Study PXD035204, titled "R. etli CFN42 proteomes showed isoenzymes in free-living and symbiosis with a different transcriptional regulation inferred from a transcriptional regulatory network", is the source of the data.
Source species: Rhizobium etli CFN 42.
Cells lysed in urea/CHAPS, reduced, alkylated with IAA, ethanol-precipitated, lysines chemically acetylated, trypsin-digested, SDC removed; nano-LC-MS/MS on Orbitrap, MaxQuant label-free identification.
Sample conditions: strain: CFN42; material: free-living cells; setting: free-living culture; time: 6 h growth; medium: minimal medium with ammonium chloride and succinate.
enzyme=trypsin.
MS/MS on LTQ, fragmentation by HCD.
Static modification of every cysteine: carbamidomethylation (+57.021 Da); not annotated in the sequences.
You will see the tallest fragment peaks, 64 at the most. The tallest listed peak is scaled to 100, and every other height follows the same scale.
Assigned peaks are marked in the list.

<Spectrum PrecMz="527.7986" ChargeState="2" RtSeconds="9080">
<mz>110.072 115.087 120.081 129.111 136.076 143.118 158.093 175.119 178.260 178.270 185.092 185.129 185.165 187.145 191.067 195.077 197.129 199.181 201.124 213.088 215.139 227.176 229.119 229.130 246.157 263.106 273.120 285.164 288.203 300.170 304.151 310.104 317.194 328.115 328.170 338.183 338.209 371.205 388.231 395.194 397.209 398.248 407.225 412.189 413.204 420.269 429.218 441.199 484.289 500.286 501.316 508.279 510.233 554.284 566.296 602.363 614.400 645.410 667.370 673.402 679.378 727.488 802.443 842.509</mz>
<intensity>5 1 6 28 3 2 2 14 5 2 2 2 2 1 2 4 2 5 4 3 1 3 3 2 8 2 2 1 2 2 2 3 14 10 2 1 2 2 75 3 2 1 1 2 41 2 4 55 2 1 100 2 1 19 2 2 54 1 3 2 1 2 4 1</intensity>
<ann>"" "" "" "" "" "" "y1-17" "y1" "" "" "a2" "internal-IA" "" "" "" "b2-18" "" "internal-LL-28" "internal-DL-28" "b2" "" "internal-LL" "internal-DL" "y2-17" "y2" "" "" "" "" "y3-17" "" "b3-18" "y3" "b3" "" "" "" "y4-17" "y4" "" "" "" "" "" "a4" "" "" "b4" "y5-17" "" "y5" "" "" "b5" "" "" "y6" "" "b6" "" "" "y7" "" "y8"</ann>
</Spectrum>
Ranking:
1) [Gln->pyro-Glu]-QTDLLIAAAR	99%
Formula: C46H79N13O15
Monoisotopic mass: 1053.5819 Da
Protein: 2-dehydro-3-deoxyphosphooctonate aldolase (kdsA, Q2K8X0)
Species: Rhizobium etli